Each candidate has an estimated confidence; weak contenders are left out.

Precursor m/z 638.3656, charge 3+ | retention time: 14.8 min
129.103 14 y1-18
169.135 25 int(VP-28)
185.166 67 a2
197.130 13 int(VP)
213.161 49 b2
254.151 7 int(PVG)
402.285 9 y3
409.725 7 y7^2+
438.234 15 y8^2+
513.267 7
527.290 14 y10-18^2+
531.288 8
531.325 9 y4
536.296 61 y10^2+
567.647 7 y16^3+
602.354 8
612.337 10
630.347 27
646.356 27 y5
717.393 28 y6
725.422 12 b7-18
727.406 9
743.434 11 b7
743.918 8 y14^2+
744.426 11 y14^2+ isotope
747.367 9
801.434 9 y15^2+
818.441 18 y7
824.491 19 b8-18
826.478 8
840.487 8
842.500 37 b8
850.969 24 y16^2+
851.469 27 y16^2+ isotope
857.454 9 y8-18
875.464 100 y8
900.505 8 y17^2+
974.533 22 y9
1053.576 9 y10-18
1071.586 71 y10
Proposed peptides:
#1 IVVDKSTVPVGTADEVRK [99%]
PTMs: none
Molecular formula: C83H145N23O28
Monoisotopic mass: 1912.0629 Da
Mass error: +6.3 ppm
Backbone bonds with an ion: 13 of 17
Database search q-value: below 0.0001
Protein match: UDP-glucose 6-dehydrogenase (C3Y92_12650, A0A4P6I2H5)
Location: 115-132
Measured neutral mass: 1912.075 Da

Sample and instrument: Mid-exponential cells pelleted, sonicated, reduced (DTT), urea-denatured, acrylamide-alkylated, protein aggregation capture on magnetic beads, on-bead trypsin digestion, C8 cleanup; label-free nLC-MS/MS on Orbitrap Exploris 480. Sample conditions: material: cells; genotype: wild type; treatment: electron donor: ethanol; dose: 20 mM; medium: sulfate basal medium with cobalt and vitamin B12; time: mid-exponential phase. Proteins were cut into peptides with trypsin. Fragmentation by HCD; spectra measured on Orbitrap Exploris 480.